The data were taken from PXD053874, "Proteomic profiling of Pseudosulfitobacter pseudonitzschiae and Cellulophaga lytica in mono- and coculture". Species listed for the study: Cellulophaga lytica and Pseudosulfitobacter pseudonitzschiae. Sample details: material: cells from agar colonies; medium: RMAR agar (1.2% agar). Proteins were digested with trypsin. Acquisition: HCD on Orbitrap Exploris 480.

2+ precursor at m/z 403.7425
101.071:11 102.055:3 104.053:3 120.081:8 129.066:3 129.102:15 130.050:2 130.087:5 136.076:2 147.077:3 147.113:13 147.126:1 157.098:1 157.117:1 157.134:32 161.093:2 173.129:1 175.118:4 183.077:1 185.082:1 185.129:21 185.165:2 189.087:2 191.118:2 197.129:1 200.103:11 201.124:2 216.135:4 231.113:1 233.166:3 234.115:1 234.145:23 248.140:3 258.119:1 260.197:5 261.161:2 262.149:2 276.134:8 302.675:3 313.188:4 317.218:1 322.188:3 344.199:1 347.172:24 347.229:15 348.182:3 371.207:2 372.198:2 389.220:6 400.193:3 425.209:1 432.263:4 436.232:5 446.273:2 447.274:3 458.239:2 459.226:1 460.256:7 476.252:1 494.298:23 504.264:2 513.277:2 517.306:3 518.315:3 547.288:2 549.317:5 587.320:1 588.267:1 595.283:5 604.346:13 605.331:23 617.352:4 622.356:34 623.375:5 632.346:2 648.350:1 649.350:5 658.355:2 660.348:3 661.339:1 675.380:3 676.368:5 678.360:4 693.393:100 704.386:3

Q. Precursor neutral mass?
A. A neutral mass of 805.470 Da follows from (m/z − 1.00728) × 2.

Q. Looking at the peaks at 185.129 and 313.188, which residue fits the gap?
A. The gap is 128.059, which matches glutamine (Q), residue mass 128.059.

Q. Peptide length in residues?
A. Residue count: 7.

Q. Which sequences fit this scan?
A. IAQFISK, 99%

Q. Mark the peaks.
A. 147.113 is y1, 234.145 is y2, 347.229 is y3, 494.298 is y4, 622.356 is y5, 693.393 is y6, 185.129 is b2, 313.188 is b3, 460.256 is b4, 129.102 is y1-H2O, 130.087 is y1-NH3, 216.135 is y2-H2O, 604.346 is y5-H2O, 605.331 is y5-NH3, 302.675 is y5-H2O 2+, 675.380 is y6-H2O, 676.368 is y6-NH3, 157.134 is a2, 432.263 is a4, 173.129 is int. IS-CO, 200.103 is int. AQ, 201.124 is int. IS, 233.166 is int. FI-CO, 248.140 is int. QF-CO, 261.161 is int. FI, 276.134 is int. QF, 347.172 is int. AQF, 389.220 is int. QFI, 476.252 is int. QFIS, 101.071 is imm(Q), 120.081 is imm(F)

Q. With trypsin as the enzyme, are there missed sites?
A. None present.